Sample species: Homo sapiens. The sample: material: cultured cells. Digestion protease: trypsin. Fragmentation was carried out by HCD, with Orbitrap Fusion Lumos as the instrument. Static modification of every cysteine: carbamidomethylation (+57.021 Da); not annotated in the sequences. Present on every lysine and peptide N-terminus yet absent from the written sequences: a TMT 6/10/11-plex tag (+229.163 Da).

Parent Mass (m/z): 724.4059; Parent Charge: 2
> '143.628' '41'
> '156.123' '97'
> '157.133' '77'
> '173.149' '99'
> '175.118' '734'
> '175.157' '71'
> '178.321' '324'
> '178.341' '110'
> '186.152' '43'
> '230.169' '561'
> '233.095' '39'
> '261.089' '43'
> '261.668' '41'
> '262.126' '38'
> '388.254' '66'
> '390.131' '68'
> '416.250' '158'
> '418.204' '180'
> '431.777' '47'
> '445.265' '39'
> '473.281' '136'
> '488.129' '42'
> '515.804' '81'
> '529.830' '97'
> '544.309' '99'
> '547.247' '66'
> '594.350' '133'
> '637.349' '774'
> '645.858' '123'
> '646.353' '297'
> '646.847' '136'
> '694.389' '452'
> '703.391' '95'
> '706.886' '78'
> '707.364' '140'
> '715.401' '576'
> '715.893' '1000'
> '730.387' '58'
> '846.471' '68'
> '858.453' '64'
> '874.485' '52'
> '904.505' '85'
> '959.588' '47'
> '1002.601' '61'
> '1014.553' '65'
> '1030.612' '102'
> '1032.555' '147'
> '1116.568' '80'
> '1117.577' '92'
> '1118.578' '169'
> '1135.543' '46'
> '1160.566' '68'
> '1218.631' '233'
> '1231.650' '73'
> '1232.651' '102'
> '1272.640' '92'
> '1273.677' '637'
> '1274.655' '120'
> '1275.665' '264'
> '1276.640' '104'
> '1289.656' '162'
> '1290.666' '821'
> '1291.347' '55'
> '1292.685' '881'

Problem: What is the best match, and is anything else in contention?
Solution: WQKEQDR (prob. 95%)

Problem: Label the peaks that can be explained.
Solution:
175.12,y1
418.20,y3
547.25,y4
904.51,y5
1032.56,y6
416.25,b1
544.31,b2
1030.61,b4
515.80,b4^2
1273.68,b6
637.35,b6^2
1014.55,y6-18
388.25,a1
715.40,precursor-18^2
715.89,precursor-17^2
230.17,intact tag

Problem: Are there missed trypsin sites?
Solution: 1, on the C-terminal side of K3.